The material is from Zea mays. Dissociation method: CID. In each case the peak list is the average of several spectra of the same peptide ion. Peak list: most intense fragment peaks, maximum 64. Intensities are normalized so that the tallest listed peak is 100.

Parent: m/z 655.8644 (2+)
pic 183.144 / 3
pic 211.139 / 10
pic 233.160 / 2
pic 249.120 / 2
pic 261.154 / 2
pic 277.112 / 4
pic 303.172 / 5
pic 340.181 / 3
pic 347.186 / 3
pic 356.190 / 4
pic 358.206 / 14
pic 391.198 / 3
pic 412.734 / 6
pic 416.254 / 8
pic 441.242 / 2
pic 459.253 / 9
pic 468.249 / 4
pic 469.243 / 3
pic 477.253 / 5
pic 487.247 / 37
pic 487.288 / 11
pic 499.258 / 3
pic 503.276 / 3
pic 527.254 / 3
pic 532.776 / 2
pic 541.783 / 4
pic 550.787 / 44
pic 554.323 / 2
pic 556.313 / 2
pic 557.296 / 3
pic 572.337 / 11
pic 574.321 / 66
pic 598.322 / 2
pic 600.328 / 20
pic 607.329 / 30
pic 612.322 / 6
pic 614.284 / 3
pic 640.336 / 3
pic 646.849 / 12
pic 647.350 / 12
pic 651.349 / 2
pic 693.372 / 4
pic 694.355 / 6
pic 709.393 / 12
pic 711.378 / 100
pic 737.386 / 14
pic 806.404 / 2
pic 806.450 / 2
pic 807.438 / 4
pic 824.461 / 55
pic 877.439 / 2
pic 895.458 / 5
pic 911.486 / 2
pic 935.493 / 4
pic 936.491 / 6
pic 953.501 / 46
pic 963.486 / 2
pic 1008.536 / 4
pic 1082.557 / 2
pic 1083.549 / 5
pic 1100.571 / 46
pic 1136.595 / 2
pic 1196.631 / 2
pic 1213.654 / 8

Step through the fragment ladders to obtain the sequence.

The neutral mass is 1309.714 Da for the 2+ precursor at m/z 655.8644.

The y-ion series, read from the C-terminus, with a start of 19.018 (water plus a proton):
y2 303.172: +284.154 = tentatively Q + R, order unknown
y3 416.254: +113.082 = L/I
y4 487.288: +71.034 = A
y5 574.321: +87.033 = S
y6 711.378: +137.057 = H
y7 824.461: +113.083 = L/I
y8 953.501: +129.040 = E
y9 1100.571: +147.070 = F
y10 1213.654: +113.083 = L/I
From the last y ion to the intact peptide (MH+): 97.07 = P

b ions: N-terminus first, starting mass one proton (1.007):
b2 211.139: +210.132 = tentatively L/I + P, order unknown
b3 358.206: +147.067 = F
b4 487.247: +129.041 = E
b5 600.328: +113.081 = L/I
b6 737.386: +137.058 = H
b8 895.458: +158.072 = tentatively A + S, or G + T, order unknown
b9 1008.536: +113.078 = L/I
b10 1136.595: +128.059 = Q
What is left from the last b ion to MH+ less water: 156.12 = R

The peptide PLFELHSALQR is the match, with a theoretical mass of 1309.714 Da. The ladders do not distinguish L from I.

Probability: 0.99
Explained peaks:
183.144 → a2
211.139 → b2
233.160 → internal LF-28
249.120 → internal FE-28
261.154 → internal LF
277.112 → internal FE
303.172 → y2
347.186 → y6-18(2+)
356.190 → y6(2+)
358.206 → b3
412.734 → y7(2+)
416.254 → y3
459.253 → a4
468.249 → y8-18(2+)
469.243 → b4-18
477.253 → y8(2+)
487.247 → b4
487.288 → y4
503.276 → internal LFEL
527.254 → internal FELH
541.783 → y9-18(2+)
550.787 → y9(2+)
556.313 → y5-18
557.296 → y5-17
572.337 → a5
574.321 → y5
598.322 → y10-18(2+)
600.328 → b5
607.329 → y10(2+)
646.849 → prec-18(2+)
647.350 → prec-17(2+)
693.372 → y6-18
694.355 → y6-17
709.393 → a6
711.378 → y6
737.386 → b6
806.404 → b7-18
806.450 → y7-18
807.438 → y7-17
824.461 → y7
877.439 → b8-18
895.458 → b8
935.493 → y8-18
936.491 → y8-17
953.501 → y8
1008.536 → b9
1082.557 → y9-18
1083.549 → y9-17
1100.571 → y9
1136.595 → b10
1196.631 → y10-17
1213.654 → y10